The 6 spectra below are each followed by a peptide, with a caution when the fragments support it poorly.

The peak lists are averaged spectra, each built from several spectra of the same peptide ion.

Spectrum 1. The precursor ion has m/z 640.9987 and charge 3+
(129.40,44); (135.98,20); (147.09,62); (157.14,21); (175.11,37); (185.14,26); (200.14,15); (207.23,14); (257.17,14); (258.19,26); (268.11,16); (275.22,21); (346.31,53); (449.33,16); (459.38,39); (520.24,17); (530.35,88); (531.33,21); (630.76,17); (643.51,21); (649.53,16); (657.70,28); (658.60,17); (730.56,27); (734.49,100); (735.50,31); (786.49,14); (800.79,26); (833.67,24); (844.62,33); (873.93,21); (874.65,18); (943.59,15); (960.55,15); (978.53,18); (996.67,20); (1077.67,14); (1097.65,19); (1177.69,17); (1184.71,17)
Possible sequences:
1) SSFDGIHSFVNSIAIAQK (high)
Elemental formula: C86H133N23O27
Theoretical neutral mass: 1919.9741 Da
Explained intensity: 55%
Bonds covered: 11 of 17
Fragment assignments:
* 147.09 = y1 or a2
* 157.14 = b2-18
* 175.11 = b2
* 257.17 = y2-18
* 258.19 = y2-17
* 275.22 = y2
* 346.31 = y3
* 459.38 = y4
* 530.35 = y5
* 531.33 = y5 iso1
* 643.51 = y6
* 730.56 = y7
* 800.79 = y15^2+
* 844.62 = y8
* 873.93 = y16^2+
* 943.59 = y9
* 960.55 = b9-18
* 978.53 = b9
* 1077.67 = b10
* 1177.69 = y11

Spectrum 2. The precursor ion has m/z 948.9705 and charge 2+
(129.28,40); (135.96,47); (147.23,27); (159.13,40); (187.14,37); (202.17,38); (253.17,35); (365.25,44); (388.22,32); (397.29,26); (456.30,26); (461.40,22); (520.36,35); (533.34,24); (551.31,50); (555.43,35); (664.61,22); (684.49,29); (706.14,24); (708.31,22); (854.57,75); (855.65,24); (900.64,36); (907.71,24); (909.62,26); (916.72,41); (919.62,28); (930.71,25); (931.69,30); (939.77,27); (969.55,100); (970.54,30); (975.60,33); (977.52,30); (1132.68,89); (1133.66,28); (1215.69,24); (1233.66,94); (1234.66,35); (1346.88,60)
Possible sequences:
1) SVSNYLTYN(+0.98)GLEGTHIK (high)
Elemental formula: C84H129N21O29
Theoretical neutral mass: 1895.9265 Da
Explained intensity: 60%
Bonds covered: 11 of 16
Fragment assignments:
* 135.96 = immonium Y
* 147.23 = y1
* 159.13 = a2
* 187.14 = b2
* 388.22 = b4
* 397.29 = y3
* 533.34 = b5-18
* 551.31 = b5
* 555.43 = y5
* 684.49 = y6
* 854.57 = y8
* 855.65 = y8 iso1
* 969.55 = y9
* 970.54 = y9 iso1
* 1132.68 = y10
* 1133.66 = y10 iso1
* 1215.69 = y11-18
* 1233.66 = y11
* 1234.66 = y11 iso1
* 1346.88 = y12

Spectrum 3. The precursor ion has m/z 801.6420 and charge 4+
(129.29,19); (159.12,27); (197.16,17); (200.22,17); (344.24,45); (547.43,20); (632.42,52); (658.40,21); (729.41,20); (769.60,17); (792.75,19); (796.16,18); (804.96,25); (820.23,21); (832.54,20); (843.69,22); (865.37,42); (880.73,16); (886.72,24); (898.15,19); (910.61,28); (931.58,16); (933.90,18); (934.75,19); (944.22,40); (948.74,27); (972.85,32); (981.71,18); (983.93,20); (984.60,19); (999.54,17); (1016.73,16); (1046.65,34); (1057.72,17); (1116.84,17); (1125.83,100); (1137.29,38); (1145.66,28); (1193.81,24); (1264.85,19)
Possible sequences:
1) SAMDAAEAALSGNKPFC(+57.02)VTHVDVGLDTTAVR (high)
Elemental formula: C135H219N39O47S2
Theoretical neutral mass: 3202.5387 Da
Explained intensity: 38%
Bonds covered: 11 of 30
Fragment assignments:
* 159.12 = b2
* 547.43 = y5
* 658.40 = b7-18
* 729.41 = b8-18
* 796.16 = y22^3+
* 820.23 = y23^3+
* 832.54 = y8
* 843.69 = y24^3+
* 931.58 = y9
* 933.90 = y27^3+
* 944.22 = y17^2+
* 1046.65 = y10
* 1137.29 = y21^2+ or b22^2+
* 1145.66 = y11
* 1193.81 = y22^2+
* 1264.85 = y24^2+

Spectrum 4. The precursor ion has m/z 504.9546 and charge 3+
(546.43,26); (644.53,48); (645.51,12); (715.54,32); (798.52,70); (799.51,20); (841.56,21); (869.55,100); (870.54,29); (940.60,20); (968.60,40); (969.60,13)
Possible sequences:
1) RVIGQDEAVVAISR (low)
Fragment assignments:
* 644.53 = y6
* 645.51 = y6 iso1
* 715.54 = y7
* 798.52 = b7
* 799.51 = b7 iso1
* 841.56 = a8
* 869.55 = b8
* 870.54 = b8 iso1
* 940.60 = a9
* 968.60 = b9
* 969.60 = b9 iso1

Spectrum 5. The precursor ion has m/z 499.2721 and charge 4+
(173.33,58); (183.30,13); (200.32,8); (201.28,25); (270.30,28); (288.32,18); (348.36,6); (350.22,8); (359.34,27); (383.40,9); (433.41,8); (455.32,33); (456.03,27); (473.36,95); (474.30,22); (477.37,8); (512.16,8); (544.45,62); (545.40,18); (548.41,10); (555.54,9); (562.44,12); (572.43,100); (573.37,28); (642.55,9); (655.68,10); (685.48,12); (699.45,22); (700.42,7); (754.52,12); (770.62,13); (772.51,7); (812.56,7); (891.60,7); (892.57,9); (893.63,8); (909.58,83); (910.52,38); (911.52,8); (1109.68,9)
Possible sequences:
1) RSDNVLSLSIPLHEATNK (high)
Elemental formula: C85H144N26O29
Theoretical neutral mass: 1993.0593 Da
Explained intensity: 64%
Bonds covered: 12 of 17
Fragment assignments:
* 350.22 = y6^2+
* 359.34 = b3
* 433.41 = y4
* 455.32 = b4-18 or y8^2+
* 473.36 = b4
* 474.30 = b4 iso1
* 512.16 = y9^2+
* 555.54 = y10^2+
* 562.44 = y5
* 572.43 = b5
* 573.37 = b5 iso1
* 655.68 = y12^2+
* 685.48 = b6
* 699.45 = y6
* 700.42 = y6 iso1
* 754.52 = b7-18
* 772.51 = b7
* 812.56 = y7
* 891.60 = y8-18
* 892.57 = y8-17
* 909.58 = y8
* 910.52 = y8 iso1
* 1109.68 = y10

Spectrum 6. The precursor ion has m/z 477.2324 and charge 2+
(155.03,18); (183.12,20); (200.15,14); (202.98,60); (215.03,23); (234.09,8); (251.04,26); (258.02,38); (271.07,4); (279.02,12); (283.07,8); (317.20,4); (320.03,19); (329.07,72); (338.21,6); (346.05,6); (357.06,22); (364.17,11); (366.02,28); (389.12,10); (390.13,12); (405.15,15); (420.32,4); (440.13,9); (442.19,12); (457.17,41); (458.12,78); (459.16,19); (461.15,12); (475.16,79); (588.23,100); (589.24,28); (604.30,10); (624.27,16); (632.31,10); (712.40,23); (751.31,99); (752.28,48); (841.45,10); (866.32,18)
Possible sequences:
1) SDYLQEAK (high)
Elemental formula: C41H64N10O16
Theoretical neutral mass: 952.4502 Da
Explained intensity: 63%
Bonds covered: 4 of 7
Fragment assignments:
* 200.15 = y2-18
* 202.98 = b2
* 329.07 = y3-18
* 338.21 = a3
* 366.02 = b3
* 458.12 = y4-17
* 459.16 = y4-17 iso1
* 461.15 = b4-18
* 475.16 = y4
* 588.23 = y5
* 589.24 = y5 iso1
* 751.31 = y6
* 752.28 = y6 iso1
* 866.32 = y7

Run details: The sample under study is from Zea mays. Fragmentation mode: HCD. MS2 resolution: low (0.5 m/z tolerance).